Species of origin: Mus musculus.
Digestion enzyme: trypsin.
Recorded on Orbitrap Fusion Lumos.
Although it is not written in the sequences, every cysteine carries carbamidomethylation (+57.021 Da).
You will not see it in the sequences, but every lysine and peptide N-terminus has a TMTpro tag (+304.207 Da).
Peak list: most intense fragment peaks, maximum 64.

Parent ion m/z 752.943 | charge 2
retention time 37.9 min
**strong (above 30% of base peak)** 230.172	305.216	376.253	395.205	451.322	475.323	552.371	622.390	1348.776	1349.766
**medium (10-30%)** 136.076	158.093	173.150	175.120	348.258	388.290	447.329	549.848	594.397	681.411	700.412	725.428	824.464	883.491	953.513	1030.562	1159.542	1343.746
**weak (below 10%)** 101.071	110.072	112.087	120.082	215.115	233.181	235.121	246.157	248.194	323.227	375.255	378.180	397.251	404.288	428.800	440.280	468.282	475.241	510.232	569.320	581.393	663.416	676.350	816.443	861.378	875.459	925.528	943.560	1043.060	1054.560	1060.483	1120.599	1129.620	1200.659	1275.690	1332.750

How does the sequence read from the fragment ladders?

The precursor ion at m/z 752.943 carries charge 2+, so its neutral mass is 1503.871 Da.

y ladder, read from the C-terminal end, beginning with water plus a proton (19.018):
y1 451.322: +432.304 = K(+304.21)
y2 552.371: +101.049 = T
y3 681.411: +129.040 = E
y5 883.491: +202.080 = possibly A + M, or T + T (order not shown)
y6 1030.562: +147.071 = F
y7 1129.620: +99.058 = V
Mass difference, last y ion to MH+: 375.26 = A with the terminal +304.21

b-ion ladder, read starting at the N-terminus, from a single proton (1.007):
b1 376.253: +375.246 = A with the terminal +304.21
b2 475.323: +99.070 = V
b3 622.390: +147.067 = F
b5 824.464: +202.074 = possibly A + M, or D + S (order not shown)
b6 953.513: +129.049 = E
b7 1054.560: +101.047 = T
The whole peptide (MH+ - H2O) lies 432.31 above the last b ion, matching K(+304.21)

Reading, N- to C-terminus: AVF{202.074}ETK (unresolved stretches are given as masses).

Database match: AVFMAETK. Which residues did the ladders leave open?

The gap of 202.074 is MA, calculated 202.078.
Peptide mass: 1503.862 Da (calculated).

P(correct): 99%
Explained peaks: 120.082 immonium F | 305.216 whole tag | 348.258 a1 | 376.253 b1 | 447.329 a2 | 451.322 y1 | 475.323 b2 | 552.371 y2 | 594.397 a3 | 622.390 b3 | 681.411 y3 | 824.464 b5 | 883.491 y5 | 953.513 b6 | 1030.562 y6 | 1054.560 b7 | 1129.620 y7